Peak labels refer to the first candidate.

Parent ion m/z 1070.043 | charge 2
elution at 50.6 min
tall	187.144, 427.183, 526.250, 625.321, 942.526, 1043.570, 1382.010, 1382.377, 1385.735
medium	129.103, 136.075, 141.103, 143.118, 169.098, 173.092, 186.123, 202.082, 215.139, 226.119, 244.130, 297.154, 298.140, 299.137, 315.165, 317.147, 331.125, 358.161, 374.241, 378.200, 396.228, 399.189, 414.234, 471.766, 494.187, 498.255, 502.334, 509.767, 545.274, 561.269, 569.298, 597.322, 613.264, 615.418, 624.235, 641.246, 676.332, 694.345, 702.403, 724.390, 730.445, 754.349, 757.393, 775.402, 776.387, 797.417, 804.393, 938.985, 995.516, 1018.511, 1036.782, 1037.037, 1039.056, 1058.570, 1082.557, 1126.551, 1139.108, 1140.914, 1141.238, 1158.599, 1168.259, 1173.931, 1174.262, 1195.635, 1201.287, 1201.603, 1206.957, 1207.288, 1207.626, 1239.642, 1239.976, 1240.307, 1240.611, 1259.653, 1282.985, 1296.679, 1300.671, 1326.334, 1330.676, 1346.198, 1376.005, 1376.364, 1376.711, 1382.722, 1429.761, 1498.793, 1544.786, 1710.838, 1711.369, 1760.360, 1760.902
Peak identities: 702.403 -> y6, 1058.570 -> y10, 1385.735 -> y13 +PMV, 202.082 -> b2 +SN, 331.125 -> b3 +E, 494.187 -> b4 +Y, 129.103 -> y1-H2O, 624.235 -> b5-NH3, 136.075 -> Imm-Y
Match: SNEYFIPMVGAIDIEAEIK
Confidence in the match: 0.90
PTMs: none; Formula: C97H151N21O31S; Monoisotopic mass: 2138.0606 Da; Share of listed intensity explained: 13%; Backbone bonds with an ion: 6 of 18; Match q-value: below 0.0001; From protein: Valine--tRNA ligase (valS, F0RAM1); Protein positions: 800-818

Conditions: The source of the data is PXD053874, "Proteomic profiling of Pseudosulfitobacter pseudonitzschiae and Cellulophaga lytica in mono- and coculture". The study's record names Cellulophaga lytica and Pseudosulfitobacter pseudonitzschiae. The sample: material: cells from agar colonies; medium: RMAR agar (1.2% agar). Digestion protease: trypsin. The peptide ions were fragmented by HCD; the mass spectrometer was Orbitrap Exploris 480.